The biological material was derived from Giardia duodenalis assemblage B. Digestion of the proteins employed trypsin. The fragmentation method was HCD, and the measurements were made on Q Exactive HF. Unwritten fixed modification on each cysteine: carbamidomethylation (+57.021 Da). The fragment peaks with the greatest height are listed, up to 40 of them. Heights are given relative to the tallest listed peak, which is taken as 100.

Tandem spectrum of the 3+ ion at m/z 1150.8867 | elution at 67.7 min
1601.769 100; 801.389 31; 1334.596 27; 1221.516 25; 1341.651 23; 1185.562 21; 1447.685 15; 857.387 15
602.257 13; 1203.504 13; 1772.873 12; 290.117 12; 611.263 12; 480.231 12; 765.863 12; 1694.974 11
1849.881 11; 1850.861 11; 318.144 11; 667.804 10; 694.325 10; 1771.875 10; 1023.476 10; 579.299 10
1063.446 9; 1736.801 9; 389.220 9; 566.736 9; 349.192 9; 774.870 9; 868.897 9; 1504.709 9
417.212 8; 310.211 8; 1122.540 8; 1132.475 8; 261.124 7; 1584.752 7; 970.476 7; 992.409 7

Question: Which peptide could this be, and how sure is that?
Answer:
* LSHYFNDDASALLTMGLPYGVNTLYDVMMAK (99%)

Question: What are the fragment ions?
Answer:
y3: 349.192
y4: 480.231
y5: 579.299
y6: 694.325
y7: 857.387
y8: 970.476
y10: 1185.562
y12: 1341.651
y13: 1504.709
y14: 1601.769
y14++: 801.389
y16: 1771.875
b8: 992.409
b9: 1063.446
b11: 1221.516
b11++: 611.263
b12: 1334.596
b12++: 667.804
b13: 1447.685
b14++: 774.870
b16: 1736.801
b16++: 868.897
b17: 1849.881
y14-NH3: 1584.752
b10-H2O: 1132.475
b10-H2O++: 566.736
b11-H2O: 1203.504
b11-H2O++: 602.257
b14-H2O++: 765.863
PY internal: 261.124
TMG internal: 290.117
PYG internal: 318.144
PYGV internal: 417.212
y16 isotope: 1772.873

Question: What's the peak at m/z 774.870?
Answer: m/z 774.870 is due to b14++, that is, the first 14 residues (LSHYFNDDASALLT), charge 2+.

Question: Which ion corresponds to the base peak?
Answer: The ion observed at m/z 1601.769 is y14. It represents the last 14 residues (PYGVNTLYDVMMAK), charge 1+.